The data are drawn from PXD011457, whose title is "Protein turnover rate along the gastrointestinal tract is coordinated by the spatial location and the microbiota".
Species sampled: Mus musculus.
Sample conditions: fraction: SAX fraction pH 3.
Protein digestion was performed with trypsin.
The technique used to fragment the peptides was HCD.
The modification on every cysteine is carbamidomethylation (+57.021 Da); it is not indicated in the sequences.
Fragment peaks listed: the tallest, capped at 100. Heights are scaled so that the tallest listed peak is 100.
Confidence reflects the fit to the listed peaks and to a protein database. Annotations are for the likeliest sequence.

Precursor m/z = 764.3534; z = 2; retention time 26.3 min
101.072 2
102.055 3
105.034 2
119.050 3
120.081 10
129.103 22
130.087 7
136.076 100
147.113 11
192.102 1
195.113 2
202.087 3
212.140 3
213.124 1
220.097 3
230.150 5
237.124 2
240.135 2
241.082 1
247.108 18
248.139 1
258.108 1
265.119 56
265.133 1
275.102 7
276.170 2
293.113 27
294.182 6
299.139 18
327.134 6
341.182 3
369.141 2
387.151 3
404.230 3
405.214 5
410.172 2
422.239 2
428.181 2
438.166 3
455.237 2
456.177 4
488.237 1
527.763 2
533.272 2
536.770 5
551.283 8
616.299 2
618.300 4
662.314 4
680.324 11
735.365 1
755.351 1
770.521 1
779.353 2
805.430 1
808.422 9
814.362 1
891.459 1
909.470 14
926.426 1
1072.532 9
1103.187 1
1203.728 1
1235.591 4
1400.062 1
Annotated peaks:
147.113 → y1
294.182 → y2
422.239 → y3
551.283 → y4
680.324 → y5
808.422 → y6
909.470 → y7
455.237 → y7²⁺
1072.532 → y8
536.770 → y8²⁺
1235.591 → y9
618.300 → y9²⁺
293.113 → b2
456.177 → b3
129.103 → y1-H2O
130.087 → y1-NH3
276.170 → y2-H2O
404.230 → y3-H2O
405.214 → y3-NH3
533.272 → y4-H2O
662.314 → y5-H2O
891.459 → y7-H2O
527.763 → y8-H2O²⁺
275.102 → b2-H2O
438.166 → b3-H2O
102.055 → a1
265.119 → a2
428.181 → a3
755.351 → parent-H2O²⁺
212.140 → internal TK-H2O
230.150 → internal TK
258.108 → internal EQ
299.139 → internal YY-CO
327.134 → internal YY
369.141 → internal EEQ-H2O
387.151 → internal EEQ
488.237 → internal TKEE
101.072 → Q immonium
120.081 → F immonium
136.076 → Y immonium
Best match: EYYYTKEEQFK
Certainty: firm
Formula: C72H98N14O23; Bond coverage: 9 of 10; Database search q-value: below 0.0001; Source protein: COP9 signalosome complex subunit 6 (Cops6, O88545); Residues: 100-110; Measured neutral mass: 1526.692 Da